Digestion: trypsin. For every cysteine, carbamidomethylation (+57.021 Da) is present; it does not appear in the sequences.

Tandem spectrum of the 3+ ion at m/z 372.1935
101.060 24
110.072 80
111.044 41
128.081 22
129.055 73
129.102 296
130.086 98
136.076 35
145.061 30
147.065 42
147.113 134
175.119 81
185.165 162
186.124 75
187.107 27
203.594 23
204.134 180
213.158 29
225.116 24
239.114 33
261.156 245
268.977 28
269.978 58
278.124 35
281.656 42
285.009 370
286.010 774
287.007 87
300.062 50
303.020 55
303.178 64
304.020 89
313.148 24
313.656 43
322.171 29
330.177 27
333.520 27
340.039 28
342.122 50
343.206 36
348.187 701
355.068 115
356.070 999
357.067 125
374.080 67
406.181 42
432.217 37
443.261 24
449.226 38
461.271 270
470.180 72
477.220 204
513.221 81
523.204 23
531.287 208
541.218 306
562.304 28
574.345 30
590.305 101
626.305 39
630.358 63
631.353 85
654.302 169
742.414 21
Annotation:
147.11,y1 +K
204.13,y2 +G
261.16,y3 +G
348.19,y4 +S
461.27,y5 +I
342.12,b3 +M[Oxidation]GH
470.18,b5 +AG
541.22,b6 +A
654.30,b7 +I
129.10,y1-H2O
130.09,y1-NH3
186.12,y2-H2O
187.11,y2-NH3
330.18,y4-H2O
443.26,y5-H2O
278.12,b3-CH4SO
406.18,b5-CH4SO
477.22,b6-CH4SO
523.20,b6-H2O
590.31,b7-CH4SO
513.22,a6
626.31,a7
110.07,imm H
Interpretation: M[Oxidation]GHAGAIISGGK (confident, 99%)
Explained intensity: 44%
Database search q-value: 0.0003
Order not shown by the fragments: M1-H3, A4-G5